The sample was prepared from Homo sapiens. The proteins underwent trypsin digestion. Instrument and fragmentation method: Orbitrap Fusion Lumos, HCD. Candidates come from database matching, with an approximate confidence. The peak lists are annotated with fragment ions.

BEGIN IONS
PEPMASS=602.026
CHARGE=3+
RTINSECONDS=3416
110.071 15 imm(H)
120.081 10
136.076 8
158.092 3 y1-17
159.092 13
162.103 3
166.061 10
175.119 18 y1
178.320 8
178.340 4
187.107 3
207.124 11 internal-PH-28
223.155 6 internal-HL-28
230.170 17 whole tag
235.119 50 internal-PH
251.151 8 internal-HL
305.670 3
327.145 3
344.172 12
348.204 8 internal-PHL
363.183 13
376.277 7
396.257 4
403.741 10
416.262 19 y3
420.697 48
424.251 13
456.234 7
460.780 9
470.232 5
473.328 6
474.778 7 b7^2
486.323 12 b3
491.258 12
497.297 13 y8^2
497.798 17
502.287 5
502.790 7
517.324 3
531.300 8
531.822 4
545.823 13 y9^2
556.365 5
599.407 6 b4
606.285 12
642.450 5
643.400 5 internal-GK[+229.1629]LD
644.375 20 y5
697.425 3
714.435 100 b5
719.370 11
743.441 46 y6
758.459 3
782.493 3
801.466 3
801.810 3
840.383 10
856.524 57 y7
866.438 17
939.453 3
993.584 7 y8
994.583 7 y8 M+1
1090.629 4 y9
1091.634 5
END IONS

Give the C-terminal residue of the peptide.
It is arginine (R).

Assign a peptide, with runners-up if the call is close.
1) AGK[+229.1629]LDPHLVLDQLR (99%)

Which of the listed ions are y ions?
y1, y3, y5, y6, y7, y8 and y9.

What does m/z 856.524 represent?
The peak at m/z 856.524 is y7: the last 7 residues (LVLDQLR), charge 1+.